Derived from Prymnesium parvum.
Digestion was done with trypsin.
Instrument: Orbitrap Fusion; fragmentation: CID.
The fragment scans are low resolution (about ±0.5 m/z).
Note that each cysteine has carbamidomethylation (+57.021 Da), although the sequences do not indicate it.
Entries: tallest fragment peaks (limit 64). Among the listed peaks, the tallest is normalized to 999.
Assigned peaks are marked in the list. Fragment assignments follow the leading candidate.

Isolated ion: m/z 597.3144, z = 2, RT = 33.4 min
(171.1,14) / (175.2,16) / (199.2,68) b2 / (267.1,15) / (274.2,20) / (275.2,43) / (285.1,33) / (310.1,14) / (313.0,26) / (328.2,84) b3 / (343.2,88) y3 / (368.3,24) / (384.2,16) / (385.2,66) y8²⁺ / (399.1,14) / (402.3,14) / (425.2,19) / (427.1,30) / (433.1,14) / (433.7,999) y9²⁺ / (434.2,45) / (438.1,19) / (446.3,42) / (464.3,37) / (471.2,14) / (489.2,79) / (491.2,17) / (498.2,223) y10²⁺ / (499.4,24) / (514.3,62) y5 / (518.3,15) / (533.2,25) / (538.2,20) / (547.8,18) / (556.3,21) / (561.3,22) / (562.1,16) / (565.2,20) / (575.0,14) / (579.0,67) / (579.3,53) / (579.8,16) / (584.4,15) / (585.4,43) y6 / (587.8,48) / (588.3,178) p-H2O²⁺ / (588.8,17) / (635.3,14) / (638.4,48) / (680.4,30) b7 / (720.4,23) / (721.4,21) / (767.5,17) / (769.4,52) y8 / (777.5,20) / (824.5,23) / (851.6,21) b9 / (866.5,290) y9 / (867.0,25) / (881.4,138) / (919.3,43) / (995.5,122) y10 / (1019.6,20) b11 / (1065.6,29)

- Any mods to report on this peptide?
  Nope.

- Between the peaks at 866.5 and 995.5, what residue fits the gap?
  A gap of 129.0 fits glutamate (E), residue mass 129.0.

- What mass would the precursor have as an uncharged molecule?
  That works out to 1192.614 Da: (m/z − 1.00728) × 2.

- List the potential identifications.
  VVEPPSAGNPAR (0.99)

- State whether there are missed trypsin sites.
  No site was missed.

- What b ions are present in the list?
  b2, b3, b7, b9 and b11.